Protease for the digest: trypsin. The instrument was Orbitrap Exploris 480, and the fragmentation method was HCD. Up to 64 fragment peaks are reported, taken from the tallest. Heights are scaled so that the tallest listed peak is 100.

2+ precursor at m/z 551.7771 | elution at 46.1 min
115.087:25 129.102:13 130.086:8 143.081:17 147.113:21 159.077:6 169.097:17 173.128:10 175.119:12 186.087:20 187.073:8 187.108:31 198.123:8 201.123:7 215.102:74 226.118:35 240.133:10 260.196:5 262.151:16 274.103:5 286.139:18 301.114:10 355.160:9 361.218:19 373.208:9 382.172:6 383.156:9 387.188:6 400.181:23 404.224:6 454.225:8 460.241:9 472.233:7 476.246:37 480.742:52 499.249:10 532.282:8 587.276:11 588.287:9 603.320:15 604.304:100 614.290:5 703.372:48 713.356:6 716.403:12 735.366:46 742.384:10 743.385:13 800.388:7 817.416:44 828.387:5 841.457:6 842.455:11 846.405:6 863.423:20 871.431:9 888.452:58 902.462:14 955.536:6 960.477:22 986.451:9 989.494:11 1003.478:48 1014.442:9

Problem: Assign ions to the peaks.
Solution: 175.119 [y1 +R]; 262.151 [y2 +S]; 361.218 [y3 +V]; 476.246 [y4 +D]; 604.304 [y5 +Q]; 703.372 [y6 +V]; 817.416 [y7 +N]; 888.452 [y8 +A]; 1003.478 [y9 +D]; 215.102 [b2 +VD]; 286.139 [b3 +A]; 400.181 [b4 +N]; 499.249 [b5 +V]; 587.276 [y5-17]; 800.388 [y7-17]; 871.431 [y8-17]; 986.451 [y9-17]; 382.172 [b4-18]; 383.156 [b4-17]; 187.108 [a2]; 159.077 [internal-DA-28]; 186.087 [internal-AN]; 187.073 [internal-DA]; 301.114 [internal-DAN]

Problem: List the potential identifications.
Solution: {"VDANVQDVSR": "firm, 99%"}